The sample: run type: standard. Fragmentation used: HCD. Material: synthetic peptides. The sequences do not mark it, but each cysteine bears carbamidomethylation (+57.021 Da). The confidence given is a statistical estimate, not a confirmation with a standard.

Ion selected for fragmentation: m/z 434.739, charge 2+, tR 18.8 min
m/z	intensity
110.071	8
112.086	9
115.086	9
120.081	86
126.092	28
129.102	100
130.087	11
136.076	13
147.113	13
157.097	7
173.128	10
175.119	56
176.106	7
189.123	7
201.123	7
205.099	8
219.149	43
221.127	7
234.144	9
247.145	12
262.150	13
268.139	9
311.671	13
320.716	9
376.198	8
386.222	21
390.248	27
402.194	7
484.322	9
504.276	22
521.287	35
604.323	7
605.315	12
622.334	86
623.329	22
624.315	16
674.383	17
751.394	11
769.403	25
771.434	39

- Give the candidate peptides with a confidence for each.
  1) VFTMKSR | 0.99

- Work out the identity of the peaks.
  112.086 is immonium R-NH3 | 120.081 is immonium F | 175.119 is y1 | 219.149 is a2 | 247.145 is b2 | 262.150 is y2 | 311.671 is y5(2+) | 376.198 is y6-H2O(2+) | 390.248 is y3 | 521.287 is y4 | 604.323 is y5-H2O | 622.334 is y5 | 751.394 is y6-H2O | 769.403 is y6

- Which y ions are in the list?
  y1, y2, y3, y4, y5 and y6.

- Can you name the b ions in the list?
  b2.

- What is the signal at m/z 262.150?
  m/z 262.150 is labelled y2, which refers to the last 2 residues (SR), charge 1+.